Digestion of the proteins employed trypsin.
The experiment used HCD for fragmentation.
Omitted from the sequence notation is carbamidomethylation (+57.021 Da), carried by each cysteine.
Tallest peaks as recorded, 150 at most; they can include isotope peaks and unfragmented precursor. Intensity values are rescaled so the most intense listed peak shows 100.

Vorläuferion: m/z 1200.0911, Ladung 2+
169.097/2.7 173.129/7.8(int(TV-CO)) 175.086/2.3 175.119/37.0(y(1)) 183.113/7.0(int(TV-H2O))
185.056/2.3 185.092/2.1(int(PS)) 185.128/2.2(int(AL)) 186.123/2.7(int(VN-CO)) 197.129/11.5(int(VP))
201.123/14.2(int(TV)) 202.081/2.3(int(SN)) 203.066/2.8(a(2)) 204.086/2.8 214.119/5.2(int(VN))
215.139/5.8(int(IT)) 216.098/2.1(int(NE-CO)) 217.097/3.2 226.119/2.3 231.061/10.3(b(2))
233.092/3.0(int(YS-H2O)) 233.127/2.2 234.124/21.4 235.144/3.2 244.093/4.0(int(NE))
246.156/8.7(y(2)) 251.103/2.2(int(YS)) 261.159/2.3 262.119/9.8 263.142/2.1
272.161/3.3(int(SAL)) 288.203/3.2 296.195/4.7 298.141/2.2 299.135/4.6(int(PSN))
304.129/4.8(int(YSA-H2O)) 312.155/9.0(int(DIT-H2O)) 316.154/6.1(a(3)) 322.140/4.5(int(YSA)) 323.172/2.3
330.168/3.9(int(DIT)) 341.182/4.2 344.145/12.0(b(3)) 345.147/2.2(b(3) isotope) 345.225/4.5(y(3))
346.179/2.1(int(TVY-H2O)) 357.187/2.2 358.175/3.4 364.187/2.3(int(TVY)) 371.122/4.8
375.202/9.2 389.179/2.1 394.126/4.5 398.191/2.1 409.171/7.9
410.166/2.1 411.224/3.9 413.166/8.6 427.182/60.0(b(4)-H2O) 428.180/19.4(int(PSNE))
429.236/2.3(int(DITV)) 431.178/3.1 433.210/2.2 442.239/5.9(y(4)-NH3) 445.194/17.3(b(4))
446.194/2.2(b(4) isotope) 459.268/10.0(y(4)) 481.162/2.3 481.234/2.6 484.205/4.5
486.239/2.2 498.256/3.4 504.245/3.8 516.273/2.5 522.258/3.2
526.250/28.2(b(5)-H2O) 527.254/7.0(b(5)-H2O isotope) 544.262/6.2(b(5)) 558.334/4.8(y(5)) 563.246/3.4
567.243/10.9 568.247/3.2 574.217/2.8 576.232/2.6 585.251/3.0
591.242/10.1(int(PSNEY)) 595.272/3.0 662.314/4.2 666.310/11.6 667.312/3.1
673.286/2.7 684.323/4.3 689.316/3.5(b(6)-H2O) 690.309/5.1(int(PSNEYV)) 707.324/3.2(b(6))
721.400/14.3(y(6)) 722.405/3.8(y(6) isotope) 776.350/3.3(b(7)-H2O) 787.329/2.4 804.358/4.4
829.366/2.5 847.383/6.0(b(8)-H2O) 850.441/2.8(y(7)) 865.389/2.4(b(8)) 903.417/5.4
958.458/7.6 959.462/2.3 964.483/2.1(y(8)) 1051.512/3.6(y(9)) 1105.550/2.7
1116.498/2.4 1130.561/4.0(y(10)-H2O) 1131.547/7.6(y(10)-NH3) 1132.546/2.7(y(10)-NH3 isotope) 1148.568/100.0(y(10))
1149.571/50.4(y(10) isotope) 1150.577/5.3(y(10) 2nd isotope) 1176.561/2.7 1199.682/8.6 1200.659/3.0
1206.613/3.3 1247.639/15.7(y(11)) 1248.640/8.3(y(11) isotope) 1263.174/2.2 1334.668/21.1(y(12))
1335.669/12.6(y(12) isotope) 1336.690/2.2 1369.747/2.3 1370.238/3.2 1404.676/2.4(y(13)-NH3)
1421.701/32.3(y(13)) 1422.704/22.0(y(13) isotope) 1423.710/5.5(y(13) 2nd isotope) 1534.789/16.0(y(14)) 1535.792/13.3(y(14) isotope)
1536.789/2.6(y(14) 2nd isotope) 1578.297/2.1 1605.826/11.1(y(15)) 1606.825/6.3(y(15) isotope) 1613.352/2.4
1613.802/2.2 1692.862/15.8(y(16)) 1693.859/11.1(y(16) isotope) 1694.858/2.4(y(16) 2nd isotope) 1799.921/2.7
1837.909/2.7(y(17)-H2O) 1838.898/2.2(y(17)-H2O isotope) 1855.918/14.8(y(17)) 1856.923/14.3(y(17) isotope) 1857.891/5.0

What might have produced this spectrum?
{"DDITVYSALSSVPSNEYVNVAR": 0.99}

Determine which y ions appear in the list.
y1, y2, y3, y4, y5, y6, y7, y8, y9, y10, y11, y12, y13, y14, y15, y16 and y17.

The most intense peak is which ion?
Identity of m/z 1148.568: y(10) - the last 10 residues (PSNEYVNVAR), charge 1+.